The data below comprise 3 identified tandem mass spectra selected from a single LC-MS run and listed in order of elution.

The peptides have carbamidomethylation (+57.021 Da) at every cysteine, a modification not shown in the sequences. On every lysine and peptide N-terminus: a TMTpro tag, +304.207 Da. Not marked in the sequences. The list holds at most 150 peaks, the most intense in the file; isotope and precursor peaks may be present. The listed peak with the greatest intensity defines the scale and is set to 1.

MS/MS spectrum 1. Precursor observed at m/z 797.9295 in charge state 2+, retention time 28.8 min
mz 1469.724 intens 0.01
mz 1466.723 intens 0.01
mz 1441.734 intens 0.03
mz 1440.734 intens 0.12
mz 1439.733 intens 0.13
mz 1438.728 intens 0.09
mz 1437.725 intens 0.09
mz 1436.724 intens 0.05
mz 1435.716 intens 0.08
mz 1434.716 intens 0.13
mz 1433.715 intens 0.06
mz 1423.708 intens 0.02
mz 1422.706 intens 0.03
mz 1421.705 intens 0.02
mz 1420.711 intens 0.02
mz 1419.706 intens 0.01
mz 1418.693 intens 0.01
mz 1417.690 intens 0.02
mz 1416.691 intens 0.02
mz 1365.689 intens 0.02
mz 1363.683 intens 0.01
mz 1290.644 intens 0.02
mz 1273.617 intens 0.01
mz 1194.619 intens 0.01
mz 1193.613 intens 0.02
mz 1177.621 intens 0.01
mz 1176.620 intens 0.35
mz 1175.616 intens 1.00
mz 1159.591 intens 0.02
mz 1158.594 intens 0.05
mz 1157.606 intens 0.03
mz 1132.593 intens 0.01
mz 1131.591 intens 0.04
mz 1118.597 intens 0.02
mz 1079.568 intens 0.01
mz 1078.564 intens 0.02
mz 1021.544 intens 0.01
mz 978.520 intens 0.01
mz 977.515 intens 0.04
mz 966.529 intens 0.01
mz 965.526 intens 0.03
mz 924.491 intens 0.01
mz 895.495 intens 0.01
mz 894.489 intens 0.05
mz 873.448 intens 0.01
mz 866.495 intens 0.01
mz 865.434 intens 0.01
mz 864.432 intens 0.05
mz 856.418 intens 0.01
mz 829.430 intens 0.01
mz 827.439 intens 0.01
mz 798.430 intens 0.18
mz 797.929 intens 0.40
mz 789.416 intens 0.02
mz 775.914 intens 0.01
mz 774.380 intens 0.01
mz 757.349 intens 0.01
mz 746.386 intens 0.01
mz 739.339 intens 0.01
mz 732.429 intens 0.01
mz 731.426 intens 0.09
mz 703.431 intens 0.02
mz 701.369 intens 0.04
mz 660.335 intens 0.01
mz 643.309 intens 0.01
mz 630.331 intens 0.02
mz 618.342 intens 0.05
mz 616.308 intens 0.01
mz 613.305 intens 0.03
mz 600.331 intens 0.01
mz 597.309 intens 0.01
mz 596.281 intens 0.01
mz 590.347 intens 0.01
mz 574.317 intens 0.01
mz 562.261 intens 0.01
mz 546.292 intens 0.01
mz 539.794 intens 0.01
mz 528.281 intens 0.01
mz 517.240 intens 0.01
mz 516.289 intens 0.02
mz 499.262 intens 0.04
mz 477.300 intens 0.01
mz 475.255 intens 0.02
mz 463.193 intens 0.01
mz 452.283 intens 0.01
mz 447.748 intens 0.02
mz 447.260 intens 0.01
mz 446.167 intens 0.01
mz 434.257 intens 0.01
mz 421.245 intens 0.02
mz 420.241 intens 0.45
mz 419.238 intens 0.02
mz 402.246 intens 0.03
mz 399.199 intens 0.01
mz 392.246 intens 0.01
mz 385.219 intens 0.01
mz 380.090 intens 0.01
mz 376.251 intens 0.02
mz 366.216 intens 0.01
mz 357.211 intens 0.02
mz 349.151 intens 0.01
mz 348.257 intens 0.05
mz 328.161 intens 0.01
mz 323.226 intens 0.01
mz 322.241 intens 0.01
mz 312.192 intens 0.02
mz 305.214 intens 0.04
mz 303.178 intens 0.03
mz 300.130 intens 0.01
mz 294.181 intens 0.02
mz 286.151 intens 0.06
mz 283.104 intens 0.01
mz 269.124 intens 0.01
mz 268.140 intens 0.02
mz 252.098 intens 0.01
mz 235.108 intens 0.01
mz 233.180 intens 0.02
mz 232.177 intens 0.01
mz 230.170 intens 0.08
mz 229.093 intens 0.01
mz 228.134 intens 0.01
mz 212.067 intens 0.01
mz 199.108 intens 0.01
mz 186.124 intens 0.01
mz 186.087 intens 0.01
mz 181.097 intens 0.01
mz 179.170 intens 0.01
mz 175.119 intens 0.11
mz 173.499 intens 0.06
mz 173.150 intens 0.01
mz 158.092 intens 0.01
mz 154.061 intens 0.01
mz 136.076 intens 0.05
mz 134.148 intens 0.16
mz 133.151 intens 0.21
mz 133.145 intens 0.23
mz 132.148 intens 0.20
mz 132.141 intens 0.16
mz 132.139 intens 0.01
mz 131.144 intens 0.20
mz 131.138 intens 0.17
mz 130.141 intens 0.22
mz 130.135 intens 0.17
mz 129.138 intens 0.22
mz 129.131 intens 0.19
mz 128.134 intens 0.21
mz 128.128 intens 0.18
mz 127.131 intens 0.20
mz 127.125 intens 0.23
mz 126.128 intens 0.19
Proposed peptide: DPTLYANNVQR 0.99
Order taken from the database: none
Fragment assignments: 1175.616 [y10], 420.241 [b1], 797.929 [precursor^2], 1176.620 [y10+i], 133.145 [reporter ion], 127.125 [reporter ion], 130.141 [reporter ion], 129.138 [reporter ion], 128.134 [reporter ion], 133.151 [reporter ion], 132.148 [reporter ion], 131.144 [reporter ion], 127.131 [reporter ion], 129.131 [reporter ion], 126.128 [reporter ion], 128.128 [reporter ion], 798.430 [precursor^2+i], 130.135 [reporter ion], 131.138 [reporter ion], 134.148 [reporter ion], 132.141 [reporter ion], 175.119 [y1], 731.426 [b4], 286.151 [y2-NH3], 618.342 [b3], 864.432 [y7], 894.489 [b5], 1158.594 [y10-NH3], 136.076 [immonium Y], 305.214 [intact tag], 977.515 [y8], 499.262 [y4-NH3], 701.369 [y6], 613.305 [y5-NH3], 965.526 [b6], 303.178 [y2], 1157.606 [y10-H2O], 402.246 [y3], 421.245 [b1+i], 516.289 [y4], 294.181 [internal PTL-H2O], 630.331 [y5], 703.431 [a4], 1193.613 [b8], 789.416 [precursor-NH3^2], 312.192 [internal PTL], 1078.564 [y9], 1159.591 [y10-NH3+i], 475.255 [internal PTLY], 199.108 [internal PT], 463.193 [internal YANN], 181.097 [internal PT-H2O], 229.093 [internal NN], 660.335 [internal PTLYAN], 300.130 [internal ANN], 865.434 [y7+i], 1079.568 [y9+i], 866.495 [a5], 158.092 [y1-NH3], 228.134 [internal VQ], 732.429 [b4+i], 546.292 [internal PTLYA], 600.331 [b3-H2O], 385.219 [y3-NH3], 328.161 [internal NNV], 235.108 [internal YA], 1177.621 [y10+2i], 978.520 [y8+i], 590.347 [a3], 966.529 [b6+i], 399.199 [internal ANNV], 349.151 [internal YAN], 186.087 [internal AN], 132.139 [reporter ion], 392.246 [a1], 1194.619 [b8+i], 895.495 [b5+i]
Probable co-eluting peptide: ATPPPPPPPTYR [z=2] - 477.300 [b2], 827.439 [y7], 924.491 [y8], 1021.544 [y9], 1118.597 [y10]

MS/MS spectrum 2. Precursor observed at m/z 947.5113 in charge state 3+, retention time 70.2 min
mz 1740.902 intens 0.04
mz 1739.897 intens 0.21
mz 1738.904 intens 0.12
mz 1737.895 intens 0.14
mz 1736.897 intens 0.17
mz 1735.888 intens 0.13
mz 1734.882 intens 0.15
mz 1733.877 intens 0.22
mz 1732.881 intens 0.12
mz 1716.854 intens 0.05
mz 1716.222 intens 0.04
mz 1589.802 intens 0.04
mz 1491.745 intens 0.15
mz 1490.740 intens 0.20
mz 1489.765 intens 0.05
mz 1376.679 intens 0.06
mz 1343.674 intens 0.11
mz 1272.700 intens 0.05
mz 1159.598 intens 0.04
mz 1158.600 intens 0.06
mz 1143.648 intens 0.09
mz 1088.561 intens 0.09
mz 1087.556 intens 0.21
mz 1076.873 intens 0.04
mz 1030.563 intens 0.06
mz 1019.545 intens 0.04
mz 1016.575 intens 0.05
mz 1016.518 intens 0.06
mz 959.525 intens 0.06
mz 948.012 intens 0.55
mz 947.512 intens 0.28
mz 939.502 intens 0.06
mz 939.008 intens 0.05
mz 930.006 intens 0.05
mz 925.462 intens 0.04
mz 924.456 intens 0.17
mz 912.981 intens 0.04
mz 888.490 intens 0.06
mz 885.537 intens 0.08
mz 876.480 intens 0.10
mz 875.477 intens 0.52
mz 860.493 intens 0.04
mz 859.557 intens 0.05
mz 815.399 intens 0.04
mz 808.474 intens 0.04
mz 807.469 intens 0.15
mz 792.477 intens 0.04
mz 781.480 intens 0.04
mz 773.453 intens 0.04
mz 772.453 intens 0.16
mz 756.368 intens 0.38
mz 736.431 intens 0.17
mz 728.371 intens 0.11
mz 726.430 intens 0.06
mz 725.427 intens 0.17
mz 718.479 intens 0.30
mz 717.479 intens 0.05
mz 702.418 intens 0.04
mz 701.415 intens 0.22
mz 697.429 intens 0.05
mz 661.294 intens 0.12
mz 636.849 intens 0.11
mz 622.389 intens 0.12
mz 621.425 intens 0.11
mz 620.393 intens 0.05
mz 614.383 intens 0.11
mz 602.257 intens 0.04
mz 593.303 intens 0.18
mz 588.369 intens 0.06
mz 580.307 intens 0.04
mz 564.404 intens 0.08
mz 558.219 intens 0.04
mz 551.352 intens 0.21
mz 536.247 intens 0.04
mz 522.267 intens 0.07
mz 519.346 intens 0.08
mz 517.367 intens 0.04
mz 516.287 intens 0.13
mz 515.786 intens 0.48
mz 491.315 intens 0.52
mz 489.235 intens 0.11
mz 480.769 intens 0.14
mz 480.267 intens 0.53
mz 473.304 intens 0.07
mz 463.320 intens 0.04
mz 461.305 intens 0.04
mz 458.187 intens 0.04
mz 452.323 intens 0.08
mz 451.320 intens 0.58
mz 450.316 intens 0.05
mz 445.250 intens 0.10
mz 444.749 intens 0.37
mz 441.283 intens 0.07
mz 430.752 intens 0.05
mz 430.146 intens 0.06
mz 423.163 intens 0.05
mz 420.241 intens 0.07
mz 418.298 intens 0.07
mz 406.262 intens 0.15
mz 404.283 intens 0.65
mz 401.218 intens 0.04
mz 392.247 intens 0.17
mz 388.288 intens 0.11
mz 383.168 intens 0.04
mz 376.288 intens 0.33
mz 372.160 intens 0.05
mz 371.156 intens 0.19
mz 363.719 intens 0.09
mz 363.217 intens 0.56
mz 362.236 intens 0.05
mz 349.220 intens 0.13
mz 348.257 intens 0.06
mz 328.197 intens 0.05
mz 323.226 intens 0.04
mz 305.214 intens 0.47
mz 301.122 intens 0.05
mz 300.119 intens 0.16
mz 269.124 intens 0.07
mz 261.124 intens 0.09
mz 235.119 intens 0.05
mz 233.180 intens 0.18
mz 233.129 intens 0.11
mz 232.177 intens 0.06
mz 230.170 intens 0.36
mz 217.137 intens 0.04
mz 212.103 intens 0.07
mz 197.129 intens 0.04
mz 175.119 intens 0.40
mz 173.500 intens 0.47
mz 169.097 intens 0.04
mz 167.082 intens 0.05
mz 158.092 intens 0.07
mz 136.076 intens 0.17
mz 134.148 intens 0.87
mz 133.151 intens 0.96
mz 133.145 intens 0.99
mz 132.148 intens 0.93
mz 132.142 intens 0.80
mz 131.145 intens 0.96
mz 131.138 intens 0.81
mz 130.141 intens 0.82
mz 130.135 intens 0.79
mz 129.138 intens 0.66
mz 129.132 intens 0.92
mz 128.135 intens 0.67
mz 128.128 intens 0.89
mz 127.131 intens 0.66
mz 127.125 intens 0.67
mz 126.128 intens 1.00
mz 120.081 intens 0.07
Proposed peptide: SVPHYAAIEPNGNGLMIASYK 0.99
Order taken from the database: P10-L15
Fragment assignments: 126.128 [reporter ion], 133.145 [reporter ion], 131.145 [reporter ion], 133.151 [reporter ion], 132.148 [reporter ion], 129.132 [reporter ion], 128.128 [reporter ion], 134.148 [reporter ion], 130.141 [reporter ion], 131.138 [reporter ion], 132.142 [reporter ion], 130.135 [reporter ion], 128.135 [reporter ion], 127.125 [reporter ion], 129.138 [reporter ion], 127.131 [reporter ion], 451.320 [y1], 363.217 [b4^2], 480.267 [b6^2], 491.315 [b2], 515.786 [b7^2], 305.214 [intact tag], 444.749 [b5^2], 947.512 [precursor^3], 701.415 [y3], 725.427 [b4], 392.247 [b1], 136.076 [immonium Y], 772.453 [y4], 480.769 [b6^2+i], 516.287 [b7^2+i], 636.849 [b9^2], 614.383 [y2], 445.250 [b5^2+i], 1143.648 [b8], 363.719 [b4^2+i], 452.323 [y1+i], 885.537 [y5], 269.124 [internal PNG], 473.304 [b2-H2O], 1030.563 [b7], 959.525 [b6], 888.490 [b5], 588.369 [b3], 726.430 [b4+i], 1016.575 [y6], 1272.700 [b9], 697.429 [a4], 463.320 [a2], 702.418 [y3+i], 383.168 [internal PNGN], 773.453 [y4+i], 912.981 [b15^2], 860.493 [a5]

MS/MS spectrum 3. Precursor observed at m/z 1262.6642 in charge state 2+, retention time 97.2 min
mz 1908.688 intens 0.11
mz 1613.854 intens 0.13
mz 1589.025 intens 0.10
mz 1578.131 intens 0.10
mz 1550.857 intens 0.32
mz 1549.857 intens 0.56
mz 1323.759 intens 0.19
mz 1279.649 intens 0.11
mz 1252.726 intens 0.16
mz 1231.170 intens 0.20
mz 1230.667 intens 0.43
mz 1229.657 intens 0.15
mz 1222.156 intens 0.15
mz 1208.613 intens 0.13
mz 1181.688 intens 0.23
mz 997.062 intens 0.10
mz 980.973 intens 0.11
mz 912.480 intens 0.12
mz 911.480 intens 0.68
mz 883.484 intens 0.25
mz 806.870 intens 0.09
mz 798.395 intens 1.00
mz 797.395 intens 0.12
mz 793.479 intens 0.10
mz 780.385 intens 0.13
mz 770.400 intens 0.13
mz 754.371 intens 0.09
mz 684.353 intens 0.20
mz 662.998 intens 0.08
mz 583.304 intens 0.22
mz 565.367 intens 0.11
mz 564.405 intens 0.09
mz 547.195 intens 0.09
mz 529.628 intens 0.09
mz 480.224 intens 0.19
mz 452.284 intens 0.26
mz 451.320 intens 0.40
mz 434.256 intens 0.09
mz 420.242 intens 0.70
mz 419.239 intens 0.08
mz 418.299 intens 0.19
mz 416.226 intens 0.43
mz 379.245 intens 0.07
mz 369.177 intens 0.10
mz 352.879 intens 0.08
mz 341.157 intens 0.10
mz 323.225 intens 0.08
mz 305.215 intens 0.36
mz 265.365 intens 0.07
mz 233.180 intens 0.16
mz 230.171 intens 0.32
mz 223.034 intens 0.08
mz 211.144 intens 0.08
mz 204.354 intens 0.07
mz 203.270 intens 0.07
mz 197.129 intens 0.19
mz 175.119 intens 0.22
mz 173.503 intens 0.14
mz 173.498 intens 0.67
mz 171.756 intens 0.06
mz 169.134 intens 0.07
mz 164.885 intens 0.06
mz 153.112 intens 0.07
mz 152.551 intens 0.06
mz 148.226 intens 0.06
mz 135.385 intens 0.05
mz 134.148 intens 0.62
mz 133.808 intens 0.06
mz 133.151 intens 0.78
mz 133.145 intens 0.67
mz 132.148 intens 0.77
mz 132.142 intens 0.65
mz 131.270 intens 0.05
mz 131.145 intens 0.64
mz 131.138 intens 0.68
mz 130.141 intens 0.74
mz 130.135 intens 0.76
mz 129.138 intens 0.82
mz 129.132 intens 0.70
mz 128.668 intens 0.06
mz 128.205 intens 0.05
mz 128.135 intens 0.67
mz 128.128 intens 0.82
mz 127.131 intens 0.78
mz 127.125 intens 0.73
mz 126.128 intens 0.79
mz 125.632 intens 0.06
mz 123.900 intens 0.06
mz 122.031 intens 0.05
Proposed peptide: DYTNLPEAAPLLTILDM(+15.99)SAR 0.90
Order taken from the database: P6-A8, P10-D16, M17-A19
Fragment assignments: 798.395 [b4], 129.138 [reporter ion], 128.128 [reporter ion], 126.128 [reporter ion], 127.131 [reporter ion], 133.151 [reporter ion], 132.148 [reporter ion], 130.135 [reporter ion], 130.141 [reporter ion], 127.125 [reporter ion], 420.242 [b1], 129.132 [reporter ion], 911.480 [b5], 131.138 [reporter ion], 128.135 [reporter ion], 133.145 [reporter ion], 132.142 [reporter ion], 131.145 [reporter ion], 134.148 [reporter ion], 1549.857 [y15-CH4SO], 1230.667 [precursor-CH4SO^2], 416.226 [y4-CH4SO], 305.215 [intact tag], 1550.857 [y15-CH4SO+i], 883.484 [a5], 1181.688 [y11-CH4SO], 175.119 [y1], 583.304 [b2], 684.353 [b3], 1231.170 [precursor-CH4SO^2+i], 1323.759 [y13-CH4SO], 480.224 [y4], 1252.726 [y12-CH4SO], 1613.854 [y15], 780.385 [b4-H2O], 1208.613 [b8], 770.400 [a4], 912.480 [b5+i], 1279.649 [b9], 369.177 [internal PEAA]

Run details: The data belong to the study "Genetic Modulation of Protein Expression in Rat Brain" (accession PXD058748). Species of origin: Rattus norvegicus. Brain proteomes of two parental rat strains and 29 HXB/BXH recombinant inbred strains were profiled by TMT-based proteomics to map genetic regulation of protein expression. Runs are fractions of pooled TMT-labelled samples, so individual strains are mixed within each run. The sample: material: whole brain. Digestion was done with trypsin. The peptide ions were fragmented by HCD; the mass spectrometer was Orbitrap Fusion.